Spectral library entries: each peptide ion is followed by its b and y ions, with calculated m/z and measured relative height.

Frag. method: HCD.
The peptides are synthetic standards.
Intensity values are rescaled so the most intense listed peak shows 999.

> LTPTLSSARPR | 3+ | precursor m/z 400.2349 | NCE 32
492.783 999 y9^2
444.257 799 y8^2
393.733 330 y7^2
215.139 240 b2
673.374 110 y6
272.172 90 y2
337.191 90 y6^2
786.458 90 y7
175.119 50 y1
887.506 50 y8
586.342 40 y5
214.640 20 y3^2
293.675 20 y5^2
428.273 20 y3
499.310 20 y4

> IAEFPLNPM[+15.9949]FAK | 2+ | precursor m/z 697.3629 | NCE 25
933.486 999 y8
314.171 679 b3
185.128 430 b2
467.247 430 y8^2
540.781 300 y9^2
609.307 230 y5
461.239 220 b4
1080.555 160 y9
723.349 100 y6
1209.597 100 y10
836.433 60 y7
1280.634 40 y11
558.292 30 b5
605.302 30 y10^2
640.821 30 y11^2
785.419 30 b7
147.113 20 y1
218.150 20 y2
365.218 20 y3
671.376 10 b6

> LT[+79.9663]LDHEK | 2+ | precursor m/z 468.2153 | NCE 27
641.325 999 y5
413.214 470 y3
528.241 440 y4
295.105 170 b2
147.113 150 y1
276.155 140 y2
822.339 130 y6
411.673 80 y6^2
321.166 50 y5^2